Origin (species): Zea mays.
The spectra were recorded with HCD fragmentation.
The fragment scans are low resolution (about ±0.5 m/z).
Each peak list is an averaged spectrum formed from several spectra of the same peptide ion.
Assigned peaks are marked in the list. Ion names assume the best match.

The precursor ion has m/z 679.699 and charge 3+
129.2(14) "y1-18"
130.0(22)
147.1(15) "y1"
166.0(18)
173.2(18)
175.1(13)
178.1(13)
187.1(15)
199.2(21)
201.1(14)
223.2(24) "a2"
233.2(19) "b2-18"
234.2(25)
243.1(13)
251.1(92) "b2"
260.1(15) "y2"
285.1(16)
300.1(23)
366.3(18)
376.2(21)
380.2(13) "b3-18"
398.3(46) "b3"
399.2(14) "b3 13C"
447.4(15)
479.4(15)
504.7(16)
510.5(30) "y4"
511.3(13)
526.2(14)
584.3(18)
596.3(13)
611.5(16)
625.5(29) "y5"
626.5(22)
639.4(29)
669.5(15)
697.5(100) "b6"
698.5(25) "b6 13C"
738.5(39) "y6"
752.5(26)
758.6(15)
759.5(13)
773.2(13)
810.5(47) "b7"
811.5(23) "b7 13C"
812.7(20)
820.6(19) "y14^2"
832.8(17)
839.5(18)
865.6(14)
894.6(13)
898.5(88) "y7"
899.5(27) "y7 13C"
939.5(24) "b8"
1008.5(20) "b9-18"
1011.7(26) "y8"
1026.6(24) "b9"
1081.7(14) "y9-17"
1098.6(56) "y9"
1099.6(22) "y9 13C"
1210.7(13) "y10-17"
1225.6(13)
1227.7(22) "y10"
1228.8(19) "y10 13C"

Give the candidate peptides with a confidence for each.
  LHFIDALESLC[Carbamidomethyl]LDHLLK | very high

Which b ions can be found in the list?
b2, b3, b6, b7, b8 and b9.

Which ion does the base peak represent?
The signal at m/z 697.5 corresponds to b6, namely the first 6 residues (LHFIDA), charge 1+.

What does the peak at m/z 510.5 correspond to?
It is y4 at m/z 510.5: the last 4 residues (HLLK), charge 1+.